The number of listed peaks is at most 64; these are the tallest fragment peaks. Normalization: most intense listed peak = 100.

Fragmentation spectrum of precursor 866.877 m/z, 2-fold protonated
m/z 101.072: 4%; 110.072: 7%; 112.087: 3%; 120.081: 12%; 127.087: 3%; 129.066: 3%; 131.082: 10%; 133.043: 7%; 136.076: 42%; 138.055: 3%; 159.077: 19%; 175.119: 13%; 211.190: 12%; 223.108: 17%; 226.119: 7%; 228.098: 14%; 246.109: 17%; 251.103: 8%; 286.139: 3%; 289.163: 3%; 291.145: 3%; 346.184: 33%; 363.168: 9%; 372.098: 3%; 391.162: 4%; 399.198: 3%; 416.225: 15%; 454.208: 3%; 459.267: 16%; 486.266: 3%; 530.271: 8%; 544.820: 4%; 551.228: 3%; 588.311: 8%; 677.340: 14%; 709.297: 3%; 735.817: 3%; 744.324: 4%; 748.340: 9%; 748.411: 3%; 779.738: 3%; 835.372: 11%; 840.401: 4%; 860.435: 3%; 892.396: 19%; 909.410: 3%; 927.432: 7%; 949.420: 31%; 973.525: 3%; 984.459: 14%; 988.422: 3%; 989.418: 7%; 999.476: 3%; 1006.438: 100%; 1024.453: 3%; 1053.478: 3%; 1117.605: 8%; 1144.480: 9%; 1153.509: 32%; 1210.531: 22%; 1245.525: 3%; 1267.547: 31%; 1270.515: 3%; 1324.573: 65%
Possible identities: {"SASYGGGFGGGSC(cam)Q(deam)LGGGR": "99%"}
Elemental formula: C70H105N23O27S
Calculated mass: 1731.7271 Da
Matched intensity: 76%
Bonds covered: 16 of 18
Protein: Keratin, type I cytoskeletal 13 (KRT13, P13646)
Protein positions: 9-27
Protein's organism: Homo sapiens
Observed mass: 1731.739 Da
Residues the ladder does not order: S1-A2
Annotation:
y1: 175.119
y3: 289.163
y4: 346.184
y5: 459.267
y6: 588.311
y7: 748.340
y8: 835.372
y9: 892.396
y10: 949.420
y11: 1006.438
y12: 1153.509
y13: 1210.531
y14: 1267.547
y15: 1324.573
y16++: 744.324
b2: 159.077
b3: 246.109
y11-H2O: 988.422
y11-NH3: 989.418
b3-H2O: 228.098
b4-H2O: 391.162
b8-H2O: 709.297
a2: 131.082
int SY-CO: 223.108
int SY: 251.103
immonium R-NH3: 112.087
immonium F: 120.081
immonium C(cam): 133.043
immonium Y: 136.076

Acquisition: The sample was obtained from Homo sapiens. The sample: material: stimulated saliva; extract: LysC and trypsin digest; method: nano-LC C18 reversed phase, Q Exactive HF, top12 DDA HCD. For these spectra the fragmentation method was HCD.